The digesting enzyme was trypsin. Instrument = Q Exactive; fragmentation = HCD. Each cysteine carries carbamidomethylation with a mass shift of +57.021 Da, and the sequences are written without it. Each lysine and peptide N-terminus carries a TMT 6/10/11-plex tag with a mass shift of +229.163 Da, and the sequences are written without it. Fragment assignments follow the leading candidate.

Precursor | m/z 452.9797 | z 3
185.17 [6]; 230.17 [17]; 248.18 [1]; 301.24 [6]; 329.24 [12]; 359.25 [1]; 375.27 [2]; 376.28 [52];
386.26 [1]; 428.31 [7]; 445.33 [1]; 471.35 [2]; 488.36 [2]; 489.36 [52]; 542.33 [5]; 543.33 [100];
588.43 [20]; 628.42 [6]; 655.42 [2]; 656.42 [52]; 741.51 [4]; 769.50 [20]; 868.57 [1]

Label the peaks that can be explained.
- y1, 376.28
- y2, 489.36
- y3, 588.43
- b1, 329.24
- b2, 428.31
- b3, 543.33
- b4, 656.42
- b5, 769.50
- b6, 868.57
- y1-17, 359.25
- y2-18, 471.35
- a1, 301.24
- a4, 628.42
- a5, 741.51
- tag ion, 230.17

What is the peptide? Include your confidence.
VVDLLVIK
Assignment confidence: near certain
Competing matches: none

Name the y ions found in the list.
y1, y2 and y3.

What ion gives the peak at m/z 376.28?
The peak at m/z 376.28 belongs to y1, i.e. the last residue (K), charge 1+.

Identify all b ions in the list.
b1, b2, b3, b4, b5 and b6.